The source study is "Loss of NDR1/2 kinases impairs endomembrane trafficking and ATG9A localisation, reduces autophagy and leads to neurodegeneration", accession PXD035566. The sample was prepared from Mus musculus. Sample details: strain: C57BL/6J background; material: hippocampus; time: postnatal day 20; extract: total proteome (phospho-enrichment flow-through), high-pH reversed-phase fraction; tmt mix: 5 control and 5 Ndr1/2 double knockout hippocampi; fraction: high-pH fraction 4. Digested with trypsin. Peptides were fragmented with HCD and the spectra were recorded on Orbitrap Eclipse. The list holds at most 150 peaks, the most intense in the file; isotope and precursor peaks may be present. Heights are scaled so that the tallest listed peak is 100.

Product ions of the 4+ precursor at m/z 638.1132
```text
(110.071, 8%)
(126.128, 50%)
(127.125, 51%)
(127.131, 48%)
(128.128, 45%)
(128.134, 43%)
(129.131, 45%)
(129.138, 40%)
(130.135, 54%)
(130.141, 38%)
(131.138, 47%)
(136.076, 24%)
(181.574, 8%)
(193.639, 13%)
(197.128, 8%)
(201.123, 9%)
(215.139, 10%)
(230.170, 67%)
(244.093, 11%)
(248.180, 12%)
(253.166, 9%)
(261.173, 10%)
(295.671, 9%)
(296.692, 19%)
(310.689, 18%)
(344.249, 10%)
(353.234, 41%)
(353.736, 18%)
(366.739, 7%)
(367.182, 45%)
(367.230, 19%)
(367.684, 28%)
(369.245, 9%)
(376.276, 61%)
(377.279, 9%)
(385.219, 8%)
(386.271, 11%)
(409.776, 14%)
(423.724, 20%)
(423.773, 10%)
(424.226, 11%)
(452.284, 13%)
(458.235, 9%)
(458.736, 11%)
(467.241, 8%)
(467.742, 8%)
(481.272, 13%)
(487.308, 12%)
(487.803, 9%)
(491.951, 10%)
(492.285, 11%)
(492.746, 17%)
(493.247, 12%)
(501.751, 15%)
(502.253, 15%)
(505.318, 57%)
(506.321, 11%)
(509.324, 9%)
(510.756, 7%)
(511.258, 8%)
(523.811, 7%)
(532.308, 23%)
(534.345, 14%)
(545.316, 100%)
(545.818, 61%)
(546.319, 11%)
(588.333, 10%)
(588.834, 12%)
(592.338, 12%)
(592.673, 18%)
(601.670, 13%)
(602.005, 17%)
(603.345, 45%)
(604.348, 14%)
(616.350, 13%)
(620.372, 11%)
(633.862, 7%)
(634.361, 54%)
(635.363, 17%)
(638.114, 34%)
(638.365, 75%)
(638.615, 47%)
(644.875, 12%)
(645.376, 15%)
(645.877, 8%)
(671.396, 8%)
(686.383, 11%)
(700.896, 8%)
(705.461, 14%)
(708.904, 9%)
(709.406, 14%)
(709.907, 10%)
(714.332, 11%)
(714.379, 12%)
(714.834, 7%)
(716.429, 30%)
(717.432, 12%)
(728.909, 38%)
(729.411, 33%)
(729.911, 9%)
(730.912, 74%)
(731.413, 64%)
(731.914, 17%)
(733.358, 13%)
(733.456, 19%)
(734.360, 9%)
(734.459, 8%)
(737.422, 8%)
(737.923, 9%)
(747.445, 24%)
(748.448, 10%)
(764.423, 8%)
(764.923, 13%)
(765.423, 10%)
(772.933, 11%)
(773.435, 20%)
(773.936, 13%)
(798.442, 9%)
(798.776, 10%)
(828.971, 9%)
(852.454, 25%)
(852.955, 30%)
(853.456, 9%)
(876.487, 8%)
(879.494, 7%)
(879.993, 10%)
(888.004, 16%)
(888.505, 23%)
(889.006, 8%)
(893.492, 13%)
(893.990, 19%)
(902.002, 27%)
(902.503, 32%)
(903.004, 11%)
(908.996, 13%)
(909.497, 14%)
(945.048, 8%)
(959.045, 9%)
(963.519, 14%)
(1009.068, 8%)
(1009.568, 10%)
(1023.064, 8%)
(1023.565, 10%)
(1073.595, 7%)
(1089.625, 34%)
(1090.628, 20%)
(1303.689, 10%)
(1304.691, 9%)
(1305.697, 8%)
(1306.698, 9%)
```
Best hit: [+229.1629]-RYAIIGADLRDLSELEEK[+229.1629]
Conf.: confident
PTMs: a TMT 6/10/11-plex tag on the N-terminus and a TMT 6/10/11-plex tag on K18
Intensity explained: 70%
Bond coverage: 14 of 17
Organism: Mus musculus
Measured neutral mass: 2548.424 Da
Fragment annotation: 545.32: b8++, 638.37: p++++ M+1, 730.91: y10++, 230.17: tag ion, 731.41: y10++ M+1, 545.82: b8++ M+1, 376.28: y1+, 505.32: y2+, 130.14: reporter ion, 634.36: y3+, 127.13: reporter ion, 126.13: reporter ion, 127.13: reporter ion, 638.62: p++++ M+2, 131.14: reporter ion, 603.35: b3-NH3+, 128.13: reporter ion, 129.13: reporter ion, 128.13: reporter ion, 129.14: reporter ion, 728.91: b11-NH3++, 130.14: reporter ion, 1089.63: b8+, 638.11: p++++, 729.41: b11-NH3++ M+1, 902.50: b14++ M+1, 852.96: y13++ M+1, 716.43: b4-NH3+, 902.00: b14++, 852.45: y13++, 747.45: y4+, 136.08: imm(Y), 532.31: b2-NH3+, 1090.63: b8+ M+1, 733.46: b4+, 367.23: b4++, 893.99: b14-NH3++ M+1, 310.69: b3++, 731.91: y10++ M+2, 635.36: y3+ M+1, 602.01: b14+++ M+1, 604.35: b3-NH3+ M+1, 963.52: y6+, 705.46: a4+, 909.50: y14++ M+1, 616.35: y3-H2O+, 893.49: b14-NH3++, 452.28: b6++, 193.64: b1++, 909.00: y14++, 601.67: b14+++, 717.43: b4-NH3+ M+1, 487.31: y2-H2O+, 620.37: b3+, 492.29: b11+++ M+1, 506.32: y2+ M+1, 903.00: b14++ M+2, 546.32: b8++ M+2, 386.27: b1+, 244.09: int GAD, 1023.57: b16++ M+1, 491.95: b11+++, 748.45: y4+ M+1, 423.77: b5++, 201.12: int LS, 487.80: b7++, 853.46: y13++ M+2, 377.28: y1+ M+1, 253.17: y2++, 737.92: b11++ M+1, 729.91: b11-NH3++ M+2, 828.97: b13-NH3++, 671.40: b10-NH3++, 1023.06: b16++, 876.49: y5+, 737.42: b11++, 734.46: b4+ M+1, 385.22: int DLR, 633.86: p-NH3++++